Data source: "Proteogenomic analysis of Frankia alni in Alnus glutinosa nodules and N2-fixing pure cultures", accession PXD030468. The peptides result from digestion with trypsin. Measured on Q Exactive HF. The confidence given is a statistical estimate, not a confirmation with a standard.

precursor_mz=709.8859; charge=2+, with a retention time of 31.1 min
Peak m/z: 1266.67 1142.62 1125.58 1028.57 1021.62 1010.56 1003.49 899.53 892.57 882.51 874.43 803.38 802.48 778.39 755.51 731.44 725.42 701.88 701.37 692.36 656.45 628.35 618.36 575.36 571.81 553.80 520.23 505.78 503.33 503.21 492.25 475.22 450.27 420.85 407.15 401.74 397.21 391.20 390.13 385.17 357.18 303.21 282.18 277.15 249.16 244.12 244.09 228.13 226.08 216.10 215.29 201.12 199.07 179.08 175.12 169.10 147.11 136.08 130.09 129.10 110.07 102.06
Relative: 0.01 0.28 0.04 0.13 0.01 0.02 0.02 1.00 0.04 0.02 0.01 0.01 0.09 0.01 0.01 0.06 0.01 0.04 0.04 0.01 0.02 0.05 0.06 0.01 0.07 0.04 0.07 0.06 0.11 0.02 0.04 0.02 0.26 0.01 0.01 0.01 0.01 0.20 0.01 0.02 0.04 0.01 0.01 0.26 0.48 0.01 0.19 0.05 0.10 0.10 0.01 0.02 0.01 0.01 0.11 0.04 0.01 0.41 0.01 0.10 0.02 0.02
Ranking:
- YLNEPAIDTVKR, 0.99
Modifications: none; Precursor error: +0.5 ppm; Explained intensity: 90%; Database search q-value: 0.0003; Measured neutral mass: 1417.757 Da
Annotated peaks: 899.53 (y8), 249.16 (a2), 136.08 (imm(Y)), 1142.62 (y10), 277.15 (b2), 450.27 (y8^2+), 391.20 (b3), 244.09 (NE internal), 1028.57 (y9), 175.12 (y1), 503.33 (y4), 216.10 (NE-CO internal), 226.08 (NE-H2O internal), 802.48 (y7), 520.23 (b4), 571.81 (y10^2+), 505.78 (y9-H2O^2+), 731.44 (y6), 618.36 (y5), 228.13 (LN internal), 628.35 (y11^2+), 492.25 (a4), 701.88 (p-NH3^2+ M+1), 701.37 (p-NH3^2+), 357.18 (LNE internal), 1125.58 (y10-NH3), 169.10 (PA internal), 503.21 (b4-NH3), 1010.56 (y9-H2O), 102.06 (imm(E)), 882.51 (y8-NH3), 201.12 (TV internal), 303.21 (y2), 397.21 (PAID internal), 282.18 (PAI internal), 401.74 (y7^2+)